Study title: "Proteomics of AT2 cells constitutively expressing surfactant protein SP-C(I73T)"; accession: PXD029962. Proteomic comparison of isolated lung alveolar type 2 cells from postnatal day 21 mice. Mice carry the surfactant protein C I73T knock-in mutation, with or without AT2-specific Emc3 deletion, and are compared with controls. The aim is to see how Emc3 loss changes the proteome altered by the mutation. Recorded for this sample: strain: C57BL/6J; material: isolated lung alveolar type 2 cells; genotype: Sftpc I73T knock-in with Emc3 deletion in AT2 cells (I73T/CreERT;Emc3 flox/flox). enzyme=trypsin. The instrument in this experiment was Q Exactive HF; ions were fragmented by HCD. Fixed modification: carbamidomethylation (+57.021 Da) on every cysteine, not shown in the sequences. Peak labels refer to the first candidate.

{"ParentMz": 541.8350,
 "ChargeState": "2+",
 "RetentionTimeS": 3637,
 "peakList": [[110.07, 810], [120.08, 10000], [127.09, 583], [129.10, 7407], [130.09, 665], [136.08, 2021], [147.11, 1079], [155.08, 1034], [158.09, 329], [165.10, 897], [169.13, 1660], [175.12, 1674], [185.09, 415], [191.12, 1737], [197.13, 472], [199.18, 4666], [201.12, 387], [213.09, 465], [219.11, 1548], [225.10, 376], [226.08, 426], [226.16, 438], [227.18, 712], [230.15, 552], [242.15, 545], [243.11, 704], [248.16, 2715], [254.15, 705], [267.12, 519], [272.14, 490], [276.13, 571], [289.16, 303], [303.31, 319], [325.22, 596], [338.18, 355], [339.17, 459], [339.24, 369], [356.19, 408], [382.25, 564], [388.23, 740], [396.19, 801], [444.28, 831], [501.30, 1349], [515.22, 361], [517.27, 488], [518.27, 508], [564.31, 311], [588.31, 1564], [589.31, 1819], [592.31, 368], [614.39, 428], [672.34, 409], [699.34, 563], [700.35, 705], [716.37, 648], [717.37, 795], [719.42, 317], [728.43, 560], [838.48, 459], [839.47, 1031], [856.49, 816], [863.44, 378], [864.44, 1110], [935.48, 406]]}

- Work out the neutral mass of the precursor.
  1081.655 Da. Working: subtract the proton mass 1.00728 from the m/z, then multiply by 2.

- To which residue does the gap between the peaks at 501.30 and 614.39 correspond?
  Between the peaks lies a gap of 113.09, matching leucine or isoleucine (L/I), for which the residue mass is 113.08.

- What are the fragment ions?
  y2+ +KT at 248.16, y4+ +PV at 444.28, y5+ +G at 501.30, y6+ +L at 614.39, y7+ +N at 728.43, y8+ +Q at 856.49, b2+ +LI at 227.18, y2-H2O+ at 230.15, y5-H2O++ at 242.15, y8-H2O+ at 838.48, y8-NH3+ at 839.47, a2+ at 199.18, int GPV at 254.15, int PVK at 325.22, int IQN at 356.19, int GPVK at 382.25

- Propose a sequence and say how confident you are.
  LIQNLGPVKT [99%]